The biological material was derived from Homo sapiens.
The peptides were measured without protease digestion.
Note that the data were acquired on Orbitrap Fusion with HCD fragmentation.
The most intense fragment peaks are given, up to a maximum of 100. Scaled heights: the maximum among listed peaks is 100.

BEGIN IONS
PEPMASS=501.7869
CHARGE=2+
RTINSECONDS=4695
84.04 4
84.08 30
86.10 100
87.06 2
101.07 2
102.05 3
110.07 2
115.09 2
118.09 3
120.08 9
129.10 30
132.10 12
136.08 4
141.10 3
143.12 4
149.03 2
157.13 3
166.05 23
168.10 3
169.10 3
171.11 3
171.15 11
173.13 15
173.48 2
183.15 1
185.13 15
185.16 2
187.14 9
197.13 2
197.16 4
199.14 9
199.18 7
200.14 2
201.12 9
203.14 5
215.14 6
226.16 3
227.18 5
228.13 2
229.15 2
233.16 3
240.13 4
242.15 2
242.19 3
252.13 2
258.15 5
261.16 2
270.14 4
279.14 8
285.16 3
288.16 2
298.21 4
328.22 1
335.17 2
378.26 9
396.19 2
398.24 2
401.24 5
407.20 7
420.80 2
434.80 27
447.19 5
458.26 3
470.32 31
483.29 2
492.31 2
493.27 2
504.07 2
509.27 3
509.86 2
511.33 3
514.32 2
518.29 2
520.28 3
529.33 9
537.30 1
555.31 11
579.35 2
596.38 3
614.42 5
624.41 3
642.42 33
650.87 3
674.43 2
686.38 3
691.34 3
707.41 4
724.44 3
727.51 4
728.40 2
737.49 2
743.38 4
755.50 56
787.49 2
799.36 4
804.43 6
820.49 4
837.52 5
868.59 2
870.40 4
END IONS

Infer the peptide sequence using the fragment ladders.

The precursor ion (m/z 501.7869, charge 2+) has a neutral mass of 1001.559 Da.

The y series goes from the C-terminus, and its starting value is water plus a proton (19.018):
y1 166.05: +147.03 = M(+15.99)
y2 279.14: +113.09 = L/I
y? 407.20: +128.06 = tentatively Q, or A + G, order unknown
y? 520.28: +113.08 = L/I
y? 691.34: +171.06 = tentatively G + N, order unknown
y? 804.43: +113.09 = L/I
Final y -> MH+: 198.14 = a gap consistent with V + V

b series from the N-terminal end, starting value H+ (1.007):
b2 199.14: +198.13 = a gap consistent with V + V
b? 483.29: +284.15 = tentatively Q + R, order unknown
b? 596.38: +113.09 = L/I
b? 724.44: +128.06 = tentatively Q, or A + G, order unknown
b? 837.52: +113.08 = L/I
Final b -> MH+ less water: 147.04 = M(+15.99)

From these steps alone: <gap 198.13>L<gap 171.06>L<gap 128.06>LM[Oxidation]. L is written for L/I.

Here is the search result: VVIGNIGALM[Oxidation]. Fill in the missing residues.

198.13: VV, 198.137 by calculation
171.06: GN, 171.064 by calculation
128.06: GA, 128.059 by calculation
Peptide mass: 1001.558 Da (calculated).

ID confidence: 99%
Fragment ions: imm. L/I at 86.10 | imm. N at 87.06 | y1-CH4SO at 102.05 | y1 at 166.05 | a2 at 171.15 | b2 at 199.14 | y2-CH4SO at 215.14 | int IGA at 242.15 | y2 at 279.14 | int IGN at 285.16 | int IGNI at 398.24 | y4 at 407.20 | b5 at 483.29 | prec-NH3++ at 493.27 | y5 at 520.28 | b6-NH3 at 579.35 | b6 at 596.38 | y7 at 691.34 | b8-NH3 at 707.41 | b8 at 724.44 | y8 at 804.43 | b9-NH3 at 820.49 | b9 at 837.52
Further peaks fit a co-eluting peptide: SLMDPPGTAL (2+), giving y1 at 132.10 | b2 at 201.12 | y2 at 203.14 | b4 at 447.19 | y5 at 458.26 | y6 at 555.31 | b8 at 799.36 | b9 at 870.40